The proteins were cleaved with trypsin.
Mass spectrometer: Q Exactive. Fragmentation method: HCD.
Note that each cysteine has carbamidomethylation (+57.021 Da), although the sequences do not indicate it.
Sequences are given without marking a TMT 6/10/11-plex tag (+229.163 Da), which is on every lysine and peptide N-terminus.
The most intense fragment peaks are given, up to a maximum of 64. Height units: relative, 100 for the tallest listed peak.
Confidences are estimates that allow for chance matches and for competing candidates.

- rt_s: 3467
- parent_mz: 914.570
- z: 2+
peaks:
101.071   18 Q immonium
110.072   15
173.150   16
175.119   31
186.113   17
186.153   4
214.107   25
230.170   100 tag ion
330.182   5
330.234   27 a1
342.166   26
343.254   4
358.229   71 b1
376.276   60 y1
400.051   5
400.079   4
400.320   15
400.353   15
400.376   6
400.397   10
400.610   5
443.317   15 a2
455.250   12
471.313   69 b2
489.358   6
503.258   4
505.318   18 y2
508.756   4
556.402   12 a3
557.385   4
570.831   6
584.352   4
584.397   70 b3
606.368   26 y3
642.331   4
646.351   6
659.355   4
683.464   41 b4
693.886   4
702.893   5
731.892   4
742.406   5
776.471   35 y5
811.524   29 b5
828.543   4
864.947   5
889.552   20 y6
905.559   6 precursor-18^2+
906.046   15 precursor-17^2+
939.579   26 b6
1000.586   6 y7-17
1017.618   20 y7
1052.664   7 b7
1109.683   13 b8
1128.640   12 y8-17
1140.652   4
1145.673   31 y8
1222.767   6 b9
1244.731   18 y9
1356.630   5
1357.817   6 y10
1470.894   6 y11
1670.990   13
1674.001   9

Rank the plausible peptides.
QLLVQQLGLTEK
How sure: near certain, 99%

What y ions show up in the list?
y1, y2, y3, y5, y6, y7, y8, y9, y10 and y11.

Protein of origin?
Rho guanine nucleotide exchange factor 12 (Arhgef12, Q5BMA6), residues 1263 to 1274.

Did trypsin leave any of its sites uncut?
No site was missed.